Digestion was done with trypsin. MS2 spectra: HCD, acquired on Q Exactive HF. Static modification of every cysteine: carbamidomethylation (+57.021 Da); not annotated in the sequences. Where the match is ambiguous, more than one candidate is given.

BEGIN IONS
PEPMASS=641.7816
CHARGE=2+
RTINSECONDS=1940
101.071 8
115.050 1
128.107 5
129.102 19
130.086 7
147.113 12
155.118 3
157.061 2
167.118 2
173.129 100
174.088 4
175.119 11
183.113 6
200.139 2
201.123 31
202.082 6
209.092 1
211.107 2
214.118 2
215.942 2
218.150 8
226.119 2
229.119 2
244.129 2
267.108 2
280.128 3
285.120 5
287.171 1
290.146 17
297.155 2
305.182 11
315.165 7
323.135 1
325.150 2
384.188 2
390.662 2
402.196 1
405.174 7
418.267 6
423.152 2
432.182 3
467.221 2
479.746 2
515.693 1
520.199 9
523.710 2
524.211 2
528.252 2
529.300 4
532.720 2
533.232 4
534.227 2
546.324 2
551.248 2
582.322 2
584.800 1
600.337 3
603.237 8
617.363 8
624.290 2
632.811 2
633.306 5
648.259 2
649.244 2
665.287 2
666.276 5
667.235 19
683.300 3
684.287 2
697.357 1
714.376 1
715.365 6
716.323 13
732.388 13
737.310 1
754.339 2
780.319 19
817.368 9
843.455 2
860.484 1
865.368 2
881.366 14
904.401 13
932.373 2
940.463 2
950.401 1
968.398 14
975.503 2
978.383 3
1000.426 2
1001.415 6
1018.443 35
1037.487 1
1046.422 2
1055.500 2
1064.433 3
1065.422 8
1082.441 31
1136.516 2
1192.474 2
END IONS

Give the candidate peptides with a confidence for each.
TVNSTLM(ox)DDDR - very strong

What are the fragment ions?
mz,ion
173.13,a2+
174.09,internal-NS-CO
175.12,y1+
183.11,b2-H2O+
201.12,b2+
202.08,internal-NS
214.12,internal-VN
287.17,a3+
290.15,y2+
297.16,b3-H2O+
315.17,b3+
384.19,b4-H2O+
390.66,y6++
402.20,b4+
405.17,y3+
432.18,y7-H2O++
520.20,y4+
532.72,y9-H2O++
603.24,y5-CH4SO+
667.24,y5+
716.32,y6-CH4SO+
780.32,y6+
817.37,y7-CH4SO+
881.37,y7+
904.40,y8-CH4SO+
968.40,y8+
1018.44,y9-CH4SO+
1064.43,y9-H2O+
1065.42,y9-NH3+
1082.44,y9+